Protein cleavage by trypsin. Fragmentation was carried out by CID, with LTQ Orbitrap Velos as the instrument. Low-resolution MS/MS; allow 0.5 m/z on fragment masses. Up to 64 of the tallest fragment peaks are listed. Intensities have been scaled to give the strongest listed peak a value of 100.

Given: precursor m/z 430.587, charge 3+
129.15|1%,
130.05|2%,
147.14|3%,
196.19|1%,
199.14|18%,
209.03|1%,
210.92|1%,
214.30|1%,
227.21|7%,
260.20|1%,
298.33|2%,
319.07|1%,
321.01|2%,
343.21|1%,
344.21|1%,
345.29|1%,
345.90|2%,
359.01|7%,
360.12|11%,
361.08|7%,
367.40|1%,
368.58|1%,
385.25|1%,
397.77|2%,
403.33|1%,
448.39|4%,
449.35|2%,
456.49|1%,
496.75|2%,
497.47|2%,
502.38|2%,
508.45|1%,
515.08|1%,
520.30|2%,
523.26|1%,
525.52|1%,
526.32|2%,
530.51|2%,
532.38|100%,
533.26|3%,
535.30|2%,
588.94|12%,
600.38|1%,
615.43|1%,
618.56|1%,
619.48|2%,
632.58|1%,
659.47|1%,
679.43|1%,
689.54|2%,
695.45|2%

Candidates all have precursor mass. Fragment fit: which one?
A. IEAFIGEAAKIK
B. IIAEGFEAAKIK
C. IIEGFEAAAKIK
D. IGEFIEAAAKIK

B, i.e. IIAEGFEAAKIK.

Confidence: 99%
Fragment ions: 147.14 is y1, 199.14 is a2, 227.21 is b2, 496.75 is y9++, 532.38 is y10++, 588.94 is y11++